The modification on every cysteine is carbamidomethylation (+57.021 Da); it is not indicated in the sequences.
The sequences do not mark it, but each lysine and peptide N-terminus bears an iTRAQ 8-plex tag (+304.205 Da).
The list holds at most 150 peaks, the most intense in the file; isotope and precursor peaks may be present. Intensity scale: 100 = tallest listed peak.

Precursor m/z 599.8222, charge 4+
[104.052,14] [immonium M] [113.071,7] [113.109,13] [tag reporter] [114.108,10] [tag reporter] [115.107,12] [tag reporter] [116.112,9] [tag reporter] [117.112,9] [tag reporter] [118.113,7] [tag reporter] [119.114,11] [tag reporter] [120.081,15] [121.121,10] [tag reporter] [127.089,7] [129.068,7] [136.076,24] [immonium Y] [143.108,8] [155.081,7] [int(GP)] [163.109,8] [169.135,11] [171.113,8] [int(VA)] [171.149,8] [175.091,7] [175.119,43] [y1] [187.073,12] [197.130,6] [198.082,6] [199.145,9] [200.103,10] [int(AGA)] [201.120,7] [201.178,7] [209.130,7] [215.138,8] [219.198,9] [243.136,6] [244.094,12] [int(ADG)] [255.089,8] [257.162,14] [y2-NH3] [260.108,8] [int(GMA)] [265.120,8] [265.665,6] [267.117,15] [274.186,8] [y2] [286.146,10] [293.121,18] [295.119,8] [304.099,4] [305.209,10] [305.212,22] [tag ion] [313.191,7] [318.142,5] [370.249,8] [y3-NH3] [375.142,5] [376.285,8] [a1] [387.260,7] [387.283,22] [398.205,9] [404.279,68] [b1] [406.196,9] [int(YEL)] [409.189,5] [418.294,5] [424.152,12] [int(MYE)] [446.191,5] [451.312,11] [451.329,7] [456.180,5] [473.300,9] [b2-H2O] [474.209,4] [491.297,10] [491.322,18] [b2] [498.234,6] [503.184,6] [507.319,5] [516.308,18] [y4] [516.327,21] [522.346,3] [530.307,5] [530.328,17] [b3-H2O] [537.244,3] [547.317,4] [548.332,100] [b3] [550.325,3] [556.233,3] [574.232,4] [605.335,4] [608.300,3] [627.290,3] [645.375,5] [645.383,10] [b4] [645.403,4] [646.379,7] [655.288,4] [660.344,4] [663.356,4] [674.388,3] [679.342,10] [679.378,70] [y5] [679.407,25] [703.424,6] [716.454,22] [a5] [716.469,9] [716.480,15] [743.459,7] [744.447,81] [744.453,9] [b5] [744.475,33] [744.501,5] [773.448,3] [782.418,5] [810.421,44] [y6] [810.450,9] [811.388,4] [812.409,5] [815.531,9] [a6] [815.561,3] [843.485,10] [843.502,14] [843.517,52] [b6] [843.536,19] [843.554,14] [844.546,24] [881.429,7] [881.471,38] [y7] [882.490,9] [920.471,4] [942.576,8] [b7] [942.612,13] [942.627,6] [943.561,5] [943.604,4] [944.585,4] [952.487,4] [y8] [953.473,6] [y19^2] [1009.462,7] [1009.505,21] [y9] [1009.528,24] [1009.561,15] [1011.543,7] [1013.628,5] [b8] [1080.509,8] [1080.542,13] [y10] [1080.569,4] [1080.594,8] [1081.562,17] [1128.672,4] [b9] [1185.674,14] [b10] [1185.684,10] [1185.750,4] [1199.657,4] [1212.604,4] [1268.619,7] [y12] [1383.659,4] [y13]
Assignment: VSGPVVVADGMAGAAMYELVR (0.99)
Modified residues: only the fixed ones; Molecular formula: C98[13C]7H174N27[15N]O31S2; Calculated mass: 2395.2546 Da; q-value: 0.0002; Taxon: Arachis hypogaea; Residues whose order the peaks leave open: E18-L19

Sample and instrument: This one is from Arachis hypogaea. Experimental condition: run type: fraction series; material: shell; extract: high-pH reversed-phase peptide fraction; itraq channels: mixed treatment conditions. The proteins had been digested by trypsin. The instrument was TripleTOF 5600.